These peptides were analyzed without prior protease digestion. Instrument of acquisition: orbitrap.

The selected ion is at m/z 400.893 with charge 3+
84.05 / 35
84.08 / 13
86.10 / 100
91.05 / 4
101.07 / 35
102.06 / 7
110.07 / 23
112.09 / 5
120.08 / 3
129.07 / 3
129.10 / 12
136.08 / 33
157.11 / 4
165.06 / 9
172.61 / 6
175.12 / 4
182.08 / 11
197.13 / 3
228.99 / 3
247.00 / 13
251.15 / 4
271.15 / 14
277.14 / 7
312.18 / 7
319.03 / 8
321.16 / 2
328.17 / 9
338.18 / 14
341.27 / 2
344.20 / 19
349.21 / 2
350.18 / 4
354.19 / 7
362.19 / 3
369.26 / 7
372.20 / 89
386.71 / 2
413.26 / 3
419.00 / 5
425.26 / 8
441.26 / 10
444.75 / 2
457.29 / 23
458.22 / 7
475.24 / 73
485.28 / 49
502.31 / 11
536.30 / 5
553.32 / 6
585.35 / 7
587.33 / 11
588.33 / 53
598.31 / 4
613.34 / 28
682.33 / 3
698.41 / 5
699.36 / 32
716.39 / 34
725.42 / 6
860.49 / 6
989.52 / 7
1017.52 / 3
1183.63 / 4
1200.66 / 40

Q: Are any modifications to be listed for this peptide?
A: None to report.

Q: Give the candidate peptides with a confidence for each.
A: RNTLQLHRY
Assignment confidence: near certain, 99%

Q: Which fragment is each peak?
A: 86.10 (L/I immonium), 372.20 (b(3)), 475.24 (y(3)), 588.33 (y(4)), 485.28 (b(4)), 1200.66 (parent), 84.05 (Q-NH3 immonium), 101.07 (Q immonium), 716.39 (y(5)), 136.08 (Y immonium), 699.36 (y(5)-NH3), 613.34 (b(5)), 457.29 (a(4)), 110.07 (H immonium), 344.20 (a(3)), 338.18 (y(2)), 271.15 (b(2)), 182.08 (y(1)), 585.35 (a(5)), 354.19 (b(3)-H2O), 458.22 (y(3)-NH3), 112.09 (R-NH3 immonium), 251.15 (LH internal), 350.18 (y(5)-NH3^2+), 321.16 (y(2)-NH3)

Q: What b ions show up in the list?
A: b2, b3, b4 and b5.

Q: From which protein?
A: Large ribosomal subunit protein eL15 (RPL15, P61313), residues 195 to 203.

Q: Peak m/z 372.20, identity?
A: What appears at m/z 372.20 is b(3), namely the first 3 residues (RNT), charge 1+.